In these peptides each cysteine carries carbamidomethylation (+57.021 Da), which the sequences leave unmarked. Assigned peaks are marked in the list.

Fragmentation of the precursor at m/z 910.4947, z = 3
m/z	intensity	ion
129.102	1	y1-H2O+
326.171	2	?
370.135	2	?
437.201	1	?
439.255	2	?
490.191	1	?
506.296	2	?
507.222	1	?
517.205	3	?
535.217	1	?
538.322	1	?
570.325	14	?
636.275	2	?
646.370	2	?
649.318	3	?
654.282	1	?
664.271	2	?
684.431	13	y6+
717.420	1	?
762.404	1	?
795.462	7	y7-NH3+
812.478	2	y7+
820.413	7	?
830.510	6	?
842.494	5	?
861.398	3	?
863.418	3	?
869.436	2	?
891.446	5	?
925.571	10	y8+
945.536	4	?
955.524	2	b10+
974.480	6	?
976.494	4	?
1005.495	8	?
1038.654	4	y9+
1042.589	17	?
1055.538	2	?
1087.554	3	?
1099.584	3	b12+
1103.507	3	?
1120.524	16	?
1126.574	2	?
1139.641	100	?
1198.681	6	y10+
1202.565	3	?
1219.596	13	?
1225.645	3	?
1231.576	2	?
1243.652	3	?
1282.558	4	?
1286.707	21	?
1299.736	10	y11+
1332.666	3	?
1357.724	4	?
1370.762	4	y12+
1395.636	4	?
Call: AAKPFVNGGLSGM(ox)LATCIIQPIDLVK
How sure: good, 90%
Other candidates: nothing close
Elemental formula: C122H205N31O35S2
Error: -1.2 ppm
Residues whose order the peaks leave open: A1-L10, S11-G12, M13-L14, P21-K26

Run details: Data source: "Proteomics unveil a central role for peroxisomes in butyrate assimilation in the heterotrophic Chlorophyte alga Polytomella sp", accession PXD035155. This sample is of Polytomella sp. SAG 198.80 origin. The sample: strain: SAG 198.80; material: cells; medium: HBP medium with butyrate (1 gC/L); time: exponential growth phase. For digestion, trypsin was used. What were the spectra measured on? Q Exactive HF.